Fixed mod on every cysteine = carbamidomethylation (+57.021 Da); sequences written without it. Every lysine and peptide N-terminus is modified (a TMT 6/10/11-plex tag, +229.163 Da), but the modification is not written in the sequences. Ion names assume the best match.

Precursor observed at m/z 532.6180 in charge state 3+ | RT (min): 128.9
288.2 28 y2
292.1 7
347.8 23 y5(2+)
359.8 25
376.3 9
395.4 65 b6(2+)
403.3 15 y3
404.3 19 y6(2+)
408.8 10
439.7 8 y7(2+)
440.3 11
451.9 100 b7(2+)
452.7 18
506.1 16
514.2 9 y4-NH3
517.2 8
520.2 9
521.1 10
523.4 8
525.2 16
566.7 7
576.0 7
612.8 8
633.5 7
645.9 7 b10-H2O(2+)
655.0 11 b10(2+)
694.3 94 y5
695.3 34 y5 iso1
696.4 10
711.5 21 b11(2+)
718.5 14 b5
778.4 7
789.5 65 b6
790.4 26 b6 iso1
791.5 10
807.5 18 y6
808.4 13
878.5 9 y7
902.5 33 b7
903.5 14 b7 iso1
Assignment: SGSWAAIYQDIR (confidence 90%)
Mods: only the fixed ones; Backbone bonds with an ion: 6 of 11; From protein: Tyrosine-protein phosphatase non-receptor type 1 (PTPN1, P18031); Protein positions: 13-24; Observed mass: 1594.832 Da; Stretches of unproven order: S1-A5, Y8-Q9

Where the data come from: Sample source (organism): Homo sapiens. Cleavage enzyme: trypsin. The instrument in this experiment was Orbitrap Fusion; ions were fragmented by CID. The fragment scans are low resolution (about ±0.5 m/z).